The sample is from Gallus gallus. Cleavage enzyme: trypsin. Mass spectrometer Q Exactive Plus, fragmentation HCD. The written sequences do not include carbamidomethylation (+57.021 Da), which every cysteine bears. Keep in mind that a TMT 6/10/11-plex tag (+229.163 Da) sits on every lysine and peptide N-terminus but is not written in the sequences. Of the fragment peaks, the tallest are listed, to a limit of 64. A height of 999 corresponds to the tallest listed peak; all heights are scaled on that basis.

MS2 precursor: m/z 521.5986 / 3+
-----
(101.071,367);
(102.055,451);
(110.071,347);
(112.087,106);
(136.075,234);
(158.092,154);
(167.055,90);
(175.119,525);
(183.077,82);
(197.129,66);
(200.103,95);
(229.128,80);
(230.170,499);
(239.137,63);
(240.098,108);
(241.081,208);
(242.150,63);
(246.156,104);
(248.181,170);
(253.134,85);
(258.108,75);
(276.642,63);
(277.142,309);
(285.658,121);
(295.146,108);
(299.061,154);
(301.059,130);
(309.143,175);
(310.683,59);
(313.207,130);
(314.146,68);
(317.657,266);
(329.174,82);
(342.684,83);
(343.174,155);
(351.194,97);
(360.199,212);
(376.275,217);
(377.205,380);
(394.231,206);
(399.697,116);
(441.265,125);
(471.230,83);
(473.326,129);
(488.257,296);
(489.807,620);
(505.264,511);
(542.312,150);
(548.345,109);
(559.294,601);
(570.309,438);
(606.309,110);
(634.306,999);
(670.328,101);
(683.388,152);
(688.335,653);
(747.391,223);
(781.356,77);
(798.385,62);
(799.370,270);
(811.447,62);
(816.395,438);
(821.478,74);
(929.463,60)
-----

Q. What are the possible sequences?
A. {"M(ox)QELQEAQNAR": "99%"}

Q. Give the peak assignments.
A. 175.119 [y1], 246.156 [y2], 360.199 [y3], 488.257 [y4], 559.294 [y5], 688.335 [y6], 816.395 [y7], 377.205 [b1], 505.264 [b2], 634.306 [b3], 747.391 [b4], 158.092 [y1-NH3], 229.128 [y2-NH3], 343.174 [y3-NH3], 471.230 [y4-NH3], 670.328 [y6-H2O], 798.385 [y7-H2O], 799.370 [y7-NH3], 399.697 [y7-H2O(2+)], 441.265 [b2-CH4SO], 570.309 [b3-CH4SO], 683.388 [b4-CH4SO], 811.447 [b5-CH4SO], 606.309 [a3], 200.103 [int. AQ], 240.098 [int. QE-H2O], 242.150 [int. LQ], 258.108 [int. QE], 314.146 [int. AQN], 101.071 [Imm-Q], 102.055 [Imm-E], 112.087 [Imm-R-NH3], 230.170 [tag ion]

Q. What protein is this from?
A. Tight junction protein 2 (TJP2, A0A8V0YY64), residues 1150 to 1160; it is shared, with other genes numbering 1.

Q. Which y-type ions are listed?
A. y1, y2, y3, y4, y5, y6 and y7.